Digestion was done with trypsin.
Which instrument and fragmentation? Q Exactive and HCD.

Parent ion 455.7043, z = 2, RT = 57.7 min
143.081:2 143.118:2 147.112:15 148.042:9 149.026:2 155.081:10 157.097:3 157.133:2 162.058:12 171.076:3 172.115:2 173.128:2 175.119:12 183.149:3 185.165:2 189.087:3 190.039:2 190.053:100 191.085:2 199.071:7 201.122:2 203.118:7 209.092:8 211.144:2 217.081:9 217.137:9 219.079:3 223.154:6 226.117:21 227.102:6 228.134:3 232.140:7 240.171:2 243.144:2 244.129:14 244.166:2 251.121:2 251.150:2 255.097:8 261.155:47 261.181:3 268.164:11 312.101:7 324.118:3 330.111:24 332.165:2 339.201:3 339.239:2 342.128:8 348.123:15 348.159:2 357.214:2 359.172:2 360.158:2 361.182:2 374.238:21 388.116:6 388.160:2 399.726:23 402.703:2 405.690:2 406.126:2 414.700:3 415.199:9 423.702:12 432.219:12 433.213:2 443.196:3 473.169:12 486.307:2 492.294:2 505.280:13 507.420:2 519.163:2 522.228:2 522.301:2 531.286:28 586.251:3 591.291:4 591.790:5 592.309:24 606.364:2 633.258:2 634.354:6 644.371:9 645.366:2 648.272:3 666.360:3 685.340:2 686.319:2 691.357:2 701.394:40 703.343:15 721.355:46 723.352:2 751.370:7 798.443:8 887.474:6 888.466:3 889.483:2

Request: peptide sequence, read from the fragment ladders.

The precursor at m/z 455.7043 with charge 2+ has a neutral mass of 909.394 Da.

y series | from C-terminus | start H2O + H+ (19.018):
y1 147.112: +128.094 = K
y2 261.155: +114.043 = N
y3 374.238: +113.083 = L/I
y4 505.280: +131.042 = M
y5 592.309: +87.029 = S
y6 721.355: +129.046 = E
The gap from the last y ion to the whole peptide (MH+) is 189.05, which corresponds to M(+15.99) with the terminal +42.01

Starting from a proton (1.007), the b series reads from the N-terminus:
b1 190.053: +189.046 = M(+15.99) with the terminal +42.01
b3 406.126: +216.073 = a gap that could be D + T, or E + S

The matching peptide is [Acetyl]-M[Oxidation]ESMLNK; 909.394 Da is its calculated mass. The ladders do not distinguish L from I.

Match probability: 99%
Fragment annotation: y1+ = 147.112, y2+ = 261.155, y3+ = 374.238, y4+ = 505.280, y5+ = 592.309, y6+ = 721.355, y6++ = 361.182, b1+ = 190.053, b3+ = 406.126, y2-H2O+ = 243.144, y2-NH3+ = 244.129, y3-NH3+ = 357.214, y6-H2O+ = 703.343, b2-CH4SO+ = 255.097, b3-CH4SO+ = 342.128, b3-H2O+ = 388.116, b4-CH4SO+ = 473.169, b4-H2O+ = 519.163, b5-CH4SO+ = 586.251, a1+ = 162.058, parent-CH4SO++ = 423.702, int ESM-H2O = 330.111, int SML = 332.165, int ESM = 348.123, int MLN = 359.172